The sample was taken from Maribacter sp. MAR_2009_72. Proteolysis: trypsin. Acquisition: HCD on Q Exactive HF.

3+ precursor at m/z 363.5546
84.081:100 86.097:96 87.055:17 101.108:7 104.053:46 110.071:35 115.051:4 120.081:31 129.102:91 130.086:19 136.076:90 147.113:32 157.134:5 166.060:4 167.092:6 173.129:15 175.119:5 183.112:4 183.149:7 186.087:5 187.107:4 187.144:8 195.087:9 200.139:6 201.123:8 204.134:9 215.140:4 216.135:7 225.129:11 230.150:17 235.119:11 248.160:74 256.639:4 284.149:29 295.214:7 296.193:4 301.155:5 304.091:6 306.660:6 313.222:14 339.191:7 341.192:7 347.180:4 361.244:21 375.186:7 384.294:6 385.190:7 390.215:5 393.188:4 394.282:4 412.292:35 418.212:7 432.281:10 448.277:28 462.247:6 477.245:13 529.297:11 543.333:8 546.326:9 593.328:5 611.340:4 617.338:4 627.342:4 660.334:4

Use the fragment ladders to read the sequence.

The precursor m/z of 363.5546 at charge 3+ translates to a neutral mass of 1087.642 Da.

In the y series, reading runs from the C-terminus and begins at water plus a proton (19.018):
y1 147.113: +128.095 = K
y2 248.160: +101.047 = T
y3 361.244: +113.084 = L/I
y4 432.281: +71.037 = A
y5 546.326: +114.045 = N
From the last y ion to the whole peptide (MH+): 542.32 = a gap (residues unknown)

b series, N-terminal end first, starting from the mass of a proton (1.007):
b2 200.139: +199.132 = a gap that could be A + K
b3 313.222: +113.083 = L/I
b4 412.292: +99.070 = V
b5 543.333: +131.041 = M

Combined: [199.132]LVMNALTK. These steps give only the mass of each gap. Mass does not tell L from I, so L stands for either.

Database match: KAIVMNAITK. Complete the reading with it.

KA weighs 199.132, for the gap of 199.132.
The peptide's calculated mass is 1087.642 Da.

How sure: secure, 99%
Fragment ions: {"84.081": "imm. K-NH3", "86.097": "imm. L/I", "129.102": "y(1)-H2O", "248.160": "y(2)", "104.053": "imm. M", "412.292": "b(4)", "147.113": "y(1)", "361.244": "y(3)", "130.086": "y(1)-NH3", "87.055": "imm. N", "230.150": "y(2)-H2O", "313.222": "b(3)", "529.297": "y(5)-NH3", "432.281": "y(4)", "546.326": "y(5)", "187.144": "internal IT-CO", "543.333": "b(5)", "101.108": "a(1)", "295.214": "b(3)-H2O", "384.294": "a(4)", "200.139": "b(2)", "186.087": "internal NA", "394.282": "b(4)-H2O", "215.140": "internal IT", "660.334": "y(6)-NH3", "183.112": "b(2)-NH3", "296.193": "b(3)-NH3"}